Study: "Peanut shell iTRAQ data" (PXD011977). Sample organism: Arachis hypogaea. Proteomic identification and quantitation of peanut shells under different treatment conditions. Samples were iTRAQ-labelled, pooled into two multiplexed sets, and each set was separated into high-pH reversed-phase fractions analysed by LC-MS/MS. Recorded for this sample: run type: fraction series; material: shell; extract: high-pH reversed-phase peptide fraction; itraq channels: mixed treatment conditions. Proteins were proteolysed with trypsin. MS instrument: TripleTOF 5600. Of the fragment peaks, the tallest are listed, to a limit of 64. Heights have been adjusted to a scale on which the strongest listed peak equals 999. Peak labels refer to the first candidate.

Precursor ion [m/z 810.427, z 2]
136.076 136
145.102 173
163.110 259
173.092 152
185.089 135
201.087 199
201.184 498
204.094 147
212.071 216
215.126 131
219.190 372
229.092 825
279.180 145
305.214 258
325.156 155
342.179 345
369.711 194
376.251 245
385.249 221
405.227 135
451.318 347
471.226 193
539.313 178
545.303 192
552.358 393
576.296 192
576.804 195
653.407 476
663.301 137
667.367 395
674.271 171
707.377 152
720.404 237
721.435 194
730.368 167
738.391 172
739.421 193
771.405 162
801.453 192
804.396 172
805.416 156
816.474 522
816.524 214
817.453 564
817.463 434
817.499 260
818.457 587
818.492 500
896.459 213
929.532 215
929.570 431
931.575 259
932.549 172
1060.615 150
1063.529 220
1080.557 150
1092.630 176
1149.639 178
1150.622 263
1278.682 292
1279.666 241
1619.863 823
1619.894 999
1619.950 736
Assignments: 451.318 y1 +K(+304.21); 552.358 y2 +T; 653.407 y3 +T; 816.474 y4 +Y; 929.570 y5 +I; 1092.630 y6 +Y; 1149.639 y7 +G; 1278.682 y8 +E; 229.092 b2 +NN; 342.179 b3 +L; 471.226 b4 +E; 804.396 b7 +GYI; 212.071 b2-NH3; 325.156 b3-NH3; 674.271 b6-NH3; 801.453 parent-H2O 2+; 1619.863 parent; 136.076 imm(Y); 305.214 cleaved tag; 817.463 y4 isotope; 1279.666 y8 isotope
Leading candidate: NNLEGYIYTTK(+304.21), probability 0.99
Intensity explained: 38%; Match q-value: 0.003; Observed mass: 1618.839 Da; Residues whose order the peaks leave open: none